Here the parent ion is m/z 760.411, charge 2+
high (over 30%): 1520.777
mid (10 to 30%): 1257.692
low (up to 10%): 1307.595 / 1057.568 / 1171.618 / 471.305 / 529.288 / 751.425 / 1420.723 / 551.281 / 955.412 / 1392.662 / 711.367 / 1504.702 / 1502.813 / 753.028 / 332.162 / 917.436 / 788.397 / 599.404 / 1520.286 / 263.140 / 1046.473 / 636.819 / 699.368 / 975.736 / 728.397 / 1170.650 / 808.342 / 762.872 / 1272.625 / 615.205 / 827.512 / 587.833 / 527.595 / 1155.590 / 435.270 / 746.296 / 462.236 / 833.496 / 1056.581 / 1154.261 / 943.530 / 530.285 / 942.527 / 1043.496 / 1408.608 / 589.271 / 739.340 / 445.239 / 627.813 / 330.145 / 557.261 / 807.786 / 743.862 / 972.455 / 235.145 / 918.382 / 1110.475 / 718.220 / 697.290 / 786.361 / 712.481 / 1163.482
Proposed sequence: VYSLN[Deamidated]DDLKPAKR
Confidence: 90%
Other candidates: none found
Mods: deamidation on N5
Molecular formula: C67H110N18O22
Monoisotopic mass: 1518.8042 Da
Intensity explained: 23%
Bonds covered: 9 of 12
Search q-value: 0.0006
Order taken from the database: P10-R13
Peaks accounted for: 235.15 a_2; 263.14 b_2; 332.16 b_3-H2O; 445.24 b_4-H2O; 471.31 y_4; 529.29 y_9 2+; 599.40 y_5; 712.48 y_6; 808.34 b_7; 827.51 y_7; 942.53 y_8; 943.53 y_8 13C; 1057.57 y_9; 1170.65 y_10; 1257.69 y_11; 1420.72 y_12

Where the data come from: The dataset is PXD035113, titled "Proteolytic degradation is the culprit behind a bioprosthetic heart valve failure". The sample material stems from Homo sapiens. Protease used: trypsin. These spectra were measured on maXis.